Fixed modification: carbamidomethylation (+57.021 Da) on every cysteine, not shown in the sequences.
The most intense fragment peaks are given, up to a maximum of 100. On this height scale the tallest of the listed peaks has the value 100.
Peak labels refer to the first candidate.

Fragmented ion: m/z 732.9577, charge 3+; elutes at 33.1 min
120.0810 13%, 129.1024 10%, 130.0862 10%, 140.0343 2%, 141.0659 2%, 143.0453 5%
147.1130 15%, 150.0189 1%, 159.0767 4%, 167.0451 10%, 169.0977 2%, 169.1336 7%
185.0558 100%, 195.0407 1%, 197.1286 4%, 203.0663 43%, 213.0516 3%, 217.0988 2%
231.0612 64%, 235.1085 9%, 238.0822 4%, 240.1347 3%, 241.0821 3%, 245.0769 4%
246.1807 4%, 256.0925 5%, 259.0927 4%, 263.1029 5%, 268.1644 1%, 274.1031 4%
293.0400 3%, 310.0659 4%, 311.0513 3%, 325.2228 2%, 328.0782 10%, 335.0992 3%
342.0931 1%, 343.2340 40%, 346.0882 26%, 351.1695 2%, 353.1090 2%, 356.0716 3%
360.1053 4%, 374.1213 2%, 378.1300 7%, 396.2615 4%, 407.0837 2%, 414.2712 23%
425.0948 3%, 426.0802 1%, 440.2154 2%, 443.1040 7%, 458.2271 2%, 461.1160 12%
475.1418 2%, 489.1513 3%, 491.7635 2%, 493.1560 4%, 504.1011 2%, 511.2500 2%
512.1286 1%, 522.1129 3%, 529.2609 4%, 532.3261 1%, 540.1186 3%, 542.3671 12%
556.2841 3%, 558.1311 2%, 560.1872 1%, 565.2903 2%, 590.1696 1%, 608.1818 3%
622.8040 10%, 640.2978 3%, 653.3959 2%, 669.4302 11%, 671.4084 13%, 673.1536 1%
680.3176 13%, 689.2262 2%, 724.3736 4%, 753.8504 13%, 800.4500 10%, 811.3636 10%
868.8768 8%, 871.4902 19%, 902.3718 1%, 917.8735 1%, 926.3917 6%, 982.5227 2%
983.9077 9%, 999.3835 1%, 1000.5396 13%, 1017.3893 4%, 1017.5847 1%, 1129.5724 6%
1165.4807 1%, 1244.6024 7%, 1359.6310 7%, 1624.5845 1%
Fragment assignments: 147.1130 y1, 246.1807 y2, 343.2340 y3, 414.2712 y4, 542.3671 y5, 671.4084 y6, 800.4500 y7, 871.4902 y8, 1000.5396 y9, 1129.5724 y10, 565.2903 y10++, 1244.6024 y11, 622.8040 y11++, 1359.6310 y12, 680.3176 y12++, 753.8504 y13++, 811.3636 y14++, 868.8768 y15++, 926.3917 y16++, 983.9077 y17++, 231.0612 b2, 346.0882 b3, 461.1160 b4, 129.1024 y1-H2O, 130.0862 y1-NH3, 325.2228 y3-H2O, 396.2615 y4-H2O, 653.3959 y6-H2O, 982.5227 y9-H2O, 491.7635 y9-H2O++, 556.2841 y10-H2O++, 917.8735 y16-NH3++, 213.0516 b2-H2O, 328.0782 b3-H2O, 443.1040 b4-H2O, 558.1311 b5-H2O, 673.1536 b6-H2O, 203.0663 a2, 169.0977 AP internal, 169.1336 PV-CO internal, 197.1286 PV internal, 235.1085 DF-CO internal, 241.0821 EE-H2O internal, 245.0769 DE internal, 259.0927 EE internal, 263.1029 DF internal, 268.1644 APV internal, 342.0931 DDE-H2O internal, 360.1053 DDE internal, 374.1213 DEE internal, 378.1300 DDF internal, 458.2271 AEEK internal, 493.1560 DDDF internal, 120.0810 imm(F)
Plausible peptides:
#1 DDDDDDFDDEEAEEKAPVK: confident
PTMs: none
Formula: C89H129N21O44
Calculated monoisotopic mass: 2195.8502 Da
Error: +0.5 ppm
Taxon: Homo sapiens
Neutral mass: 2195.851 Da
Residues whose order the peaks leave open: none

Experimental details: Taxon: Homo sapiens. Fragmentation technique: HCD.